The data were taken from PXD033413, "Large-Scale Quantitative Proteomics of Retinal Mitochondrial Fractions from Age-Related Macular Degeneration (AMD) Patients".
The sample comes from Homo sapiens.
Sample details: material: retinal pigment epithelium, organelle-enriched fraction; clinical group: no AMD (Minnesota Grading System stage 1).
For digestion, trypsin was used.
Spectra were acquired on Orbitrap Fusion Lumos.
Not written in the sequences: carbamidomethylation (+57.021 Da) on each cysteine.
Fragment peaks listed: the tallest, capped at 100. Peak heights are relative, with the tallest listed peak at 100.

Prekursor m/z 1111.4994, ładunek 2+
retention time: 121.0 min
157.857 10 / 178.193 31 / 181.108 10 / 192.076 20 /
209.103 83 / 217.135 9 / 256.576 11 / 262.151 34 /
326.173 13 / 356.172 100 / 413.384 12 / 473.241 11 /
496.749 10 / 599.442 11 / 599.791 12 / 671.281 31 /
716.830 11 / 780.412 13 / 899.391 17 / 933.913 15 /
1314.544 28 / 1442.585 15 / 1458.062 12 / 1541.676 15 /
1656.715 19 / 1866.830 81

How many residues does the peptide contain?
The peptide has 18 residues.

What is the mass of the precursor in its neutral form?
2220.984 Da, where the mass equals 2 times (m/z − 1.00728).

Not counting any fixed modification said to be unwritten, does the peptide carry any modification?
Negative.

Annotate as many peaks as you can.
262.151 y(2) | 671.281 y(5) | 899.391 y(7) | 1314.544 y(10) | 1442.585 y(11) | 1541.676 y(12) | 1656.715 y(13) | 1866.830 y(15) | 933.913 y(15)++ | 209.103 b(2) | 356.172 b(3) | 780.412 b(7) | 181.108 a(2) | 326.173 int(PLD) | 473.241 int(FPLD)

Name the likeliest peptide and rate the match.
AHFPLDVQWNDLDYMDSR [0.99]

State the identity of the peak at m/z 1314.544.
m/z 1314.544 = y(10); the last 10 residues (WNDLDYMDSR), charge 1+.

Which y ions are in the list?
y2, y5, y7, y10, y11, y12, y13 and y15.